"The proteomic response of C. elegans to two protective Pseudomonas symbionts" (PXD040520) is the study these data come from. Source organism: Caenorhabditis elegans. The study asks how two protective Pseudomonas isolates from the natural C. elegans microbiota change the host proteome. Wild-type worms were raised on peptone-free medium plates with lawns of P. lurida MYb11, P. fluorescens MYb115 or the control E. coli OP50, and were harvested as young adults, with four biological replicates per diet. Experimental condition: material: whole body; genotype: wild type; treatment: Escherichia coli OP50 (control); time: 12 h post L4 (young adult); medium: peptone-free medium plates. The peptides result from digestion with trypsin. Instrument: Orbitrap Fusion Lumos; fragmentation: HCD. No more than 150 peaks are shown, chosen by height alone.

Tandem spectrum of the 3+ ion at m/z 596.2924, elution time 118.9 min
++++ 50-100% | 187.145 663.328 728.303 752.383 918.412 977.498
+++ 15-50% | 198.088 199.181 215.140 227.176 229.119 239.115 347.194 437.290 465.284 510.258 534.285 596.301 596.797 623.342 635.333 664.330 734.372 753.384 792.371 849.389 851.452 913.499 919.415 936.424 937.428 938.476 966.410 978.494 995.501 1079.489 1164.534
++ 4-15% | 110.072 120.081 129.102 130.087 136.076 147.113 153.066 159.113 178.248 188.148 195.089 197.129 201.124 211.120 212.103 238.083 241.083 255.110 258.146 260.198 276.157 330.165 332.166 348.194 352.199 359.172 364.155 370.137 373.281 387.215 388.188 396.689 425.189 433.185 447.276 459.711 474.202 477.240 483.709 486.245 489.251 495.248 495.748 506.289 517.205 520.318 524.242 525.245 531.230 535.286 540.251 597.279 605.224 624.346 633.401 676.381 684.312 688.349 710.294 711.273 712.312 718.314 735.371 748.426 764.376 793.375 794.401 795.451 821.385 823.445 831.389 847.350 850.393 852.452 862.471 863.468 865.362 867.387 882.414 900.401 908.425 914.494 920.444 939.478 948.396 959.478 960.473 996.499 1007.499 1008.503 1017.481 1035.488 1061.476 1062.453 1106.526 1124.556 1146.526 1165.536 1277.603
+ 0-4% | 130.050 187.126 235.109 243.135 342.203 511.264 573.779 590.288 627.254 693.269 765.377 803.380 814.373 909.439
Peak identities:
120.081 Imm-F
129.102 y1-H2O
130.087 y1-NH3
136.076 Imm-Y
147.113 y1
201.124 int(VE-CO)
215.140 int(EL-CO)
229.119 int(VE)
235.109 int(YA)
243.135 int(EL)
258.146 y2-H2O
276.157 y2
330.165 y3-NH3
332.166 b5^2
342.203 int(VEL)
347.194 y3
348.194 int(LYA)
387.215 b3
396.689 b6^2
459.711 b8-H2O^2
477.240 int(ELYA)
489.251 y9-H2O^2
506.289 a4
510.258 y4
511.264 y4 M+1
534.285 b4
535.286 b4 M+1
590.288 p-H2O^3
623.342 y5
624.346 y5 M+1
635.333 a5
663.328 b5
664.330 b5 M+1
734.372 y6-H2O
735.371 y6-H2O M+1
752.383 y6
753.384 y6 M+1
764.376 a6
765.377 a6 M+1
792.371 b6
793.375 b6 M+1
831.389 b7-H2O
849.389 b7
850.393 b7 M+1
851.452 y7
852.452 y7 M+1
908.425 a8
918.412 b8-H2O
919.415 b8-H2O M+1
936.424 b8
937.428 b8 M+1
938.476 y8
939.478 y8 M+1
977.498 y9-H2O
978.494 y9-H2O M+1
995.501 y9
996.499 y9 M+1
1007.499 a9
1008.503 a9 M+1
1017.481 b9-H2O
1035.488 b9
1124.556 y10
1146.526 b10-H2O
1164.534 b10
1165.536 b10 M+1
Possible identities:
1) [Delta:H(2)C(2)]-RFGFEEGSVELYAEK | 0.80
Neutral mass: 1785.855 Da